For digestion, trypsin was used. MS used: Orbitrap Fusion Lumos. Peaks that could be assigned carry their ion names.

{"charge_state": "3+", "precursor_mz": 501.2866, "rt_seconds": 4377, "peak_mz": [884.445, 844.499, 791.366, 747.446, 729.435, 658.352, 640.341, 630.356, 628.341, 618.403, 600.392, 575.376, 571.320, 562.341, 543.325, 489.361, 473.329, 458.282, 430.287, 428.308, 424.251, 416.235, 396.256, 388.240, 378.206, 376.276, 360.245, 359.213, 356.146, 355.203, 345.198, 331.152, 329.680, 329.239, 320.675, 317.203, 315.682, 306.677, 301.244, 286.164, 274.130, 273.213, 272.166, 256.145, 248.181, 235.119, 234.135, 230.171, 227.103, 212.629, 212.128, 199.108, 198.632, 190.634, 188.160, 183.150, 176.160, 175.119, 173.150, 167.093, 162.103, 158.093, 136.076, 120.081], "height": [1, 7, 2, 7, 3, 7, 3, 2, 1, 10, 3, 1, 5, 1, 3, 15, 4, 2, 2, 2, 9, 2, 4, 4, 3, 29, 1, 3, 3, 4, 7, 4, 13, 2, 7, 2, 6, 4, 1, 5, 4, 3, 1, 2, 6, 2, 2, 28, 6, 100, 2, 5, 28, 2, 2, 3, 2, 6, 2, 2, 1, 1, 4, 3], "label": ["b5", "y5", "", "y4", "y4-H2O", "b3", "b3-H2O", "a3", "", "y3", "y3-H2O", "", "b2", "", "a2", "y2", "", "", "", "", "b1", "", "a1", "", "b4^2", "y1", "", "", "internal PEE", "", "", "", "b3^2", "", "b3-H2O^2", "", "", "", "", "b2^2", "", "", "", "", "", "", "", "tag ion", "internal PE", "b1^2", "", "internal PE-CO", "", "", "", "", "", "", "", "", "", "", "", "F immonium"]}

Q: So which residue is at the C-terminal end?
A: Lysine, symbol K.

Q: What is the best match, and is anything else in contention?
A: [TMT6plex]-H[Carbamidomethyl]FSPEELK[TMT6plex] (prob. 90%)

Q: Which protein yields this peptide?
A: Alpha-crystallin B chain (Cryab, P23927), residues 83 to 90.